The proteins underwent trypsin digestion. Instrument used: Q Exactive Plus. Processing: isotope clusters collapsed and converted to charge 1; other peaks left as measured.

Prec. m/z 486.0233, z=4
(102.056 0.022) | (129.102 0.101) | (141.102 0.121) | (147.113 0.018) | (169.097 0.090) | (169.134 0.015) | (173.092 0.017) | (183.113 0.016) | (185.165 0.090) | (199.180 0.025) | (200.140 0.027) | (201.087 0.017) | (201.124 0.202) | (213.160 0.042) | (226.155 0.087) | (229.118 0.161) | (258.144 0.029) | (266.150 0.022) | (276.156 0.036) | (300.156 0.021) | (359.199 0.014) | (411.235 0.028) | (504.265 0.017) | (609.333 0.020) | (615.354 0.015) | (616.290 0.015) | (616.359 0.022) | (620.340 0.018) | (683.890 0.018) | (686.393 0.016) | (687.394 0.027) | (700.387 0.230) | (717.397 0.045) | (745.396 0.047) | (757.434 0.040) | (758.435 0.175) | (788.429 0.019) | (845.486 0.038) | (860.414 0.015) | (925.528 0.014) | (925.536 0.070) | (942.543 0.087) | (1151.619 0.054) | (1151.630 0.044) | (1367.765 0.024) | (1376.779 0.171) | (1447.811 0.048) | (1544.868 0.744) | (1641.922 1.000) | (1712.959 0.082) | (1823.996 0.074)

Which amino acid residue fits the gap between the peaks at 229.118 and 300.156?
The step is 71.038; alanine (A) has residue mass 71.037 and matches it.

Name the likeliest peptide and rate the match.
VEAPPAPKPEPKPVVEEK (99%)

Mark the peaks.
102.06: Imm-E, 129.10: y1-H2O, 141.10: int. AP-CO, 147.11: y1, 169.10: int. AP, 173.09: int. EA-CO, 201.09: int. EA, 201.12: a2, 226.16: int. PK, 229.12: b2, 258.14: y2-H2O, 266.15: int. APP, 276.16: y2, 300.16: b3, 411.24: y15⁴⁺, 504.27: y4, 620.34: int. PAPKPE, 700.39: y6, 925.54: y8, 1151.63: y10, 1376.78: y12, 1447.81: y13, 1544.87: y14, 1641.92: y15, 1712.96: y16, 1824.00: y17-H2O